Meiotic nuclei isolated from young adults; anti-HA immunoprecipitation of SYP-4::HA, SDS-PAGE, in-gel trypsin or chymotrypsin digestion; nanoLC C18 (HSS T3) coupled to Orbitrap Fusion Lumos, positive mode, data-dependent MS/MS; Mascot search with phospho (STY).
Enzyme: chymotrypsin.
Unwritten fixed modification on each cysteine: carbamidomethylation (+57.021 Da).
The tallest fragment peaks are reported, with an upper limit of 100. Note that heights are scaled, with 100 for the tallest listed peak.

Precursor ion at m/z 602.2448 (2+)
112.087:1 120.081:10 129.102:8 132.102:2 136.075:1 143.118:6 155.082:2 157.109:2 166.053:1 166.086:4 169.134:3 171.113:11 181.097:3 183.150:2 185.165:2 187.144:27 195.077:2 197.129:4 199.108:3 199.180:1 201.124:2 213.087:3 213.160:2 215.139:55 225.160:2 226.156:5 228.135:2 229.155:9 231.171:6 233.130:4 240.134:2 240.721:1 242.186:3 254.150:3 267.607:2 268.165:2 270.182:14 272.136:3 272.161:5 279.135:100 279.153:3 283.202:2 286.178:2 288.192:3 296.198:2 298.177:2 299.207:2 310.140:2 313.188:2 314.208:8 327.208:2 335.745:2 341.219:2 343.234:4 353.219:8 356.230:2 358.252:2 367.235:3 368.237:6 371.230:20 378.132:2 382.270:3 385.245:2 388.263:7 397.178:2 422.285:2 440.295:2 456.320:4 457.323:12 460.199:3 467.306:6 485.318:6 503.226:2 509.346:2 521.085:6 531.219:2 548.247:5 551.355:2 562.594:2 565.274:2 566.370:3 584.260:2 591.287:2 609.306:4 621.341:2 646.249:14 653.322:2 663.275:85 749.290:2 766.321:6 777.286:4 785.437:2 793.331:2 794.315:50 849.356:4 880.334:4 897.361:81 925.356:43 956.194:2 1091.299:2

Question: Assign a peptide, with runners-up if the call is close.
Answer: RDFEDMMPY (0.98)

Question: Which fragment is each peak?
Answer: 112.087 (imm. R-17); 120.081 (imm. F); 136.075 (imm. Y); 272.136 (b2); 279.135 (y2); 531.219 (b4-17); 548.247 (b4); 646.249 (b5-17); 663.275 (b5); 766.321 (a6); 777.286 (b6-17); 794.315 (b6); 897.361 (a7); 925.356 (b7)

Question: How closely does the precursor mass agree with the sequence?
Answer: The calculated m/z equals 602.2441; accordingly, the error equals +1.2 ppm.

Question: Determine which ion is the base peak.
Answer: At m/z 279.135 the ion is y2, which denotes the last 2 residues (PY), charge 1+.